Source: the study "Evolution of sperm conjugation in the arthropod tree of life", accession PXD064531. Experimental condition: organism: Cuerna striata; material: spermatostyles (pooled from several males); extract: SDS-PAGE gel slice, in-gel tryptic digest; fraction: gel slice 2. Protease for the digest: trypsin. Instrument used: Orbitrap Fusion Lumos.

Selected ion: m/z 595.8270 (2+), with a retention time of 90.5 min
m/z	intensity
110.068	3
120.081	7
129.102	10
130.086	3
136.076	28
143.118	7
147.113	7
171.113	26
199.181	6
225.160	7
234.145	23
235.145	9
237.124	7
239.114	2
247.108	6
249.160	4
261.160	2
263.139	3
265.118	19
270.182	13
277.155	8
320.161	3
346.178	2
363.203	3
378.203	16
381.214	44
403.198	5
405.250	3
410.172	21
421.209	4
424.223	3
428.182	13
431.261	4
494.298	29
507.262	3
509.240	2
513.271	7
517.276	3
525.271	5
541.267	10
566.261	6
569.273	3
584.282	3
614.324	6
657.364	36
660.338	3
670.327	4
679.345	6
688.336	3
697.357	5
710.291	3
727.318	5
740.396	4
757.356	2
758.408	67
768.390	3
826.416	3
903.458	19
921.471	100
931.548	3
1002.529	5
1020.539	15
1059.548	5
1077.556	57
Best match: LGVYTYLFSK
Estimated confidence: 99%
Also possible: -
Mods: none; Formula: C59H87N11O15; Precursor mass error: +1.0 ppm; Backbone bonds with an ion: 9 of 9; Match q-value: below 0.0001; Observed mass: 1189.639 Da
Marked peaks: y1 at 147.113, y2 at 234.145, y3 at 381.214, y4 at 494.298, y5 at 657.364, y6 at 758.408, y7 at 921.471, y8 at 1020.539, y9 at 1077.556, b2 at 171.113, b3 at 270.182, b6 at 697.357, y1-H2O at 129.102, y1-NH3 at 130.086, y3-H2O at 363.203, y6-H2O at 740.396, y7-H2O at 903.458, y8-H2O at 1002.529, y9-H2O at 1059.548, b6-H2O at 679.345, a2 at 143.118, int(VY-CO) at 235.145, int(YT-CO) at 237.124, int(YT-H2O) at 247.108, int(YL-CO) at 249.160, int(LF) at 261.160, int(VY) at 263.139, int(YT) at 265.118, int(YL) at 277.155, int(GVY) at 320.161, int(TYL) at 378.203, int(YTY-H2O) at 410.172, int(GVYT) at 421.209, int(YLF) at 424.223, int(YTY) at 428.182, int(TYLF) at 525.271, int(YTYL) at 541.267, F immonium at 120.081, Y immonium at 136.076